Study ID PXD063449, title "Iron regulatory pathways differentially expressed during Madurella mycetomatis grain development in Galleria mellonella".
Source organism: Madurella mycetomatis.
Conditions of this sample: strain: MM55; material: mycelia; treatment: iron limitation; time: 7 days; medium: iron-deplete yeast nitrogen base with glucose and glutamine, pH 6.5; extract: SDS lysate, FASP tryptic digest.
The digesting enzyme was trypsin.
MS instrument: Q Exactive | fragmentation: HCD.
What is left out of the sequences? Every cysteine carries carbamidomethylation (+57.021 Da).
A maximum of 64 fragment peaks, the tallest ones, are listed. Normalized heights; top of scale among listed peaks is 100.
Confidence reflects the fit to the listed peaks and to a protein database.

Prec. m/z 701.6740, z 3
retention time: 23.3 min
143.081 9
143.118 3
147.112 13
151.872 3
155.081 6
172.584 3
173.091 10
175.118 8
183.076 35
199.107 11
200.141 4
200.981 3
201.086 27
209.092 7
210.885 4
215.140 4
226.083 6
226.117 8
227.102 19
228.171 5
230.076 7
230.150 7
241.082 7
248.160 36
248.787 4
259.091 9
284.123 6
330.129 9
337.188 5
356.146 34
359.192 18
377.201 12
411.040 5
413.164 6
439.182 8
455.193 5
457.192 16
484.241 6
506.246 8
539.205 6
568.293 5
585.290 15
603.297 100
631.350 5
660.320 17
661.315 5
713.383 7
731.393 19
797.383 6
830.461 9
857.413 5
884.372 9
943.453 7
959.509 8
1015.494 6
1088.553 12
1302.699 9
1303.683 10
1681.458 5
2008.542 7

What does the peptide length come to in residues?
Length: 18 residues.

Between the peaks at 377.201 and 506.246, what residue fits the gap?
Spacing 129.045 -> glutamate (E), residue mass 129.043.

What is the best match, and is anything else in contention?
{"[Acetyl]-SAENDNKTLEEVKPEETK": "99%"}

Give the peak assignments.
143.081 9 [?]
143.118 3 [?]
147.112 13 [y(1)]
151.872 3 [?]
155.081 6 [?]
172.584 3 [?]
173.091 10 [a(2)]
175.118 8 [?]
183.076 35 [b(2)-H2O]
199.107 11 [internal PE-CO]
200.141 4 [?]
200.981 3 [?]
201.086 27 [b(2)]
209.092 7 [internal PE-H2O]
210.885 4 [?]
215.140 4 [internal TL]
226.083 6 [?]
226.117 8 [?]
227.102 19 [internal PE]
228.171 5 [internal VK]
230.076 7 [internal ND]
230.150 7 [y(2)-H2O]
241.082 7 [internal EE-H2O]
248.160 36 [y(2)]
248.787 4 [?]
259.091 9 [internal EE]
284.123 6 [?]
330.129 9 [b(3)]
337.188 5 [?]
356.146 34 [internal PEE]
359.192 18 [y(3)-H2O]
377.201 12 [y(3)]
411.040 5 [?]
413.164 6 [?]
439.182 8 [?]
455.193 5 [?]
457.192 16 [internal PEET]
484.241 6 [internal KPEE]
506.246 8 [y(4)]
539.205 6 [?]
568.293 5 [?]
585.290 15 [y(5)-H2O]
603.297 100 [y(5)]
631.350 5 [?]
660.320 17 [?]
661.315 5 [?]
713.383 7 [y(6)-H2O]
731.393 19 [y(6)]
797.383 6 [?]
830.461 9 [y(7)]
857.413 5 [?]
884.372 9 [b(8)-H2O]
943.453 7 [y(16)-NH3^2]
959.509 8 [y(8)]
1015.494 6 [?]
1088.553 12 [y(9)]
1302.699 9 [?]
1303.683 10 [?]
1681.458 5 [?]
2008.542 7 [?]

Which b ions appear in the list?
b2 and b3.

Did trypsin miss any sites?
Missed sites: 1, after K7.

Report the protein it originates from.
Ran-specific GTPase-activating protein 1 (MMYC01_207485, A0A175VXM7), residues 2 to 19.

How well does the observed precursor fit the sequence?
Compared with the calculated m/z (701.6745), the error amounts to -0.6 ppm.